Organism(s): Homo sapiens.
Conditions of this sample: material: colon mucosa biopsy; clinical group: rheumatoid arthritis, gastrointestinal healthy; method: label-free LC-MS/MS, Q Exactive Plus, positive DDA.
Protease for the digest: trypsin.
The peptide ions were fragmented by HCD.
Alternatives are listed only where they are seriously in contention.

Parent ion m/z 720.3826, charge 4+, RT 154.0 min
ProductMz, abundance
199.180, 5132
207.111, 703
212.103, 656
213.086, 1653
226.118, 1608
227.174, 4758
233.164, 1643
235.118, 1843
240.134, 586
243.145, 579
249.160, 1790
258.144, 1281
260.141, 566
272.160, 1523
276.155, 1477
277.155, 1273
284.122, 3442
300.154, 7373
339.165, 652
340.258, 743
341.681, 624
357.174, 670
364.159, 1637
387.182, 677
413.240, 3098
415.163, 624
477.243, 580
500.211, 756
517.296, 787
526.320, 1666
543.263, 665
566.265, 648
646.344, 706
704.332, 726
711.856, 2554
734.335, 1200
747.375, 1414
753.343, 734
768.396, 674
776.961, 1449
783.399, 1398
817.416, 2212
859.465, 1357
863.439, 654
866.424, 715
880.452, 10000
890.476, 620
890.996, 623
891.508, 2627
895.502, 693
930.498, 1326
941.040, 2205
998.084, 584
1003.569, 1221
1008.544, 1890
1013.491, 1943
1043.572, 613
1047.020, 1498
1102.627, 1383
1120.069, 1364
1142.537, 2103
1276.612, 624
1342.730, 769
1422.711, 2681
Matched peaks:
ion	m/z
y2 +EK	276.155
y4 +IQ	517.296
y5 +E	646.344
y6 +H	783.399
y7 +P	880.452
y8 +K	1008.544
y12	1422.711
y12²⁺	711.856
y13²⁺ +L	768.396
y19²⁺	1120.069
b3 +DAI	300.154
b4 +I	413.240
b5 +L	526.320
b12	1342.730
y2-H2O	258.144
y3-NH3	387.182
y7-NH3	863.439
a3	272.160
internal PDA	284.122
internal IIL	340.258
internal QDL	357.174
internal PHE	364.159
internal PDAM	415.163
internal PHEI	477.243
internal PDAMK	543.263
Peptide matches:
1. DAIILIFANKQDLPDAMKPHEIQEK isolated at M+1 0.90
Calculated mass: 2876.5106 Da; Backbone bonds with an ion: 12 of 24; Taxon: Homo sapiens; Order taken from the database: D1-I3, F7-D12, P14-M17, I22-Q23, E24-K25